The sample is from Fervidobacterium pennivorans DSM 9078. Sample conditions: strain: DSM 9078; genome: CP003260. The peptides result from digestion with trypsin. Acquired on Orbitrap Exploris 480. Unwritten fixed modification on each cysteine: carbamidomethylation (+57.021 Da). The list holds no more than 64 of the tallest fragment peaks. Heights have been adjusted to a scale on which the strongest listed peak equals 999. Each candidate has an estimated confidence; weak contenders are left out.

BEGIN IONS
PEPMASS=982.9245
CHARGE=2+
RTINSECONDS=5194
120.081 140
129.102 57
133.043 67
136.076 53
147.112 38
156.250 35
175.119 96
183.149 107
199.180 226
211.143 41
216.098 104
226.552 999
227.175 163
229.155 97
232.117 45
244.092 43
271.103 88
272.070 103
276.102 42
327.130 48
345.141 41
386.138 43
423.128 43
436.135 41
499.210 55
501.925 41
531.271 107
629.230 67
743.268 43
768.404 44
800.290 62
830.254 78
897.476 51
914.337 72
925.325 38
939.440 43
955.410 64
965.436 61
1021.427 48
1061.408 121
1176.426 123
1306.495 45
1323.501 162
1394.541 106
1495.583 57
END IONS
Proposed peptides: {"LLENTAFDFNGNGWDHD": "99%"}
Modifications: none
Precursor mass error: +0.4 ppm
Matched intensity: 36%
Bonds covered: 11 of 16
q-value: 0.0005
Taxon: Fervidobacterium pennivorans
Neutral mass: 1963.834 Da
Cleavage: one end was not made by the enzyme
Stretches of unproven order: E3-N4, G13-D15, H16-D17
Peak assignments: 120.081 is immonium F, 199.180 is a2, 227.175 is b2, 271.103 is y2, 327.130 is int ENT-H2O, 345.141 is int ENT, 629.230 is y5, 743.268 is y6, 800.290 is y7, 914.337 is y8, 1061.408 is y9, 1176.426 is y10, 1323.501 is y11, 1394.541 is y12, 1495.583 is y13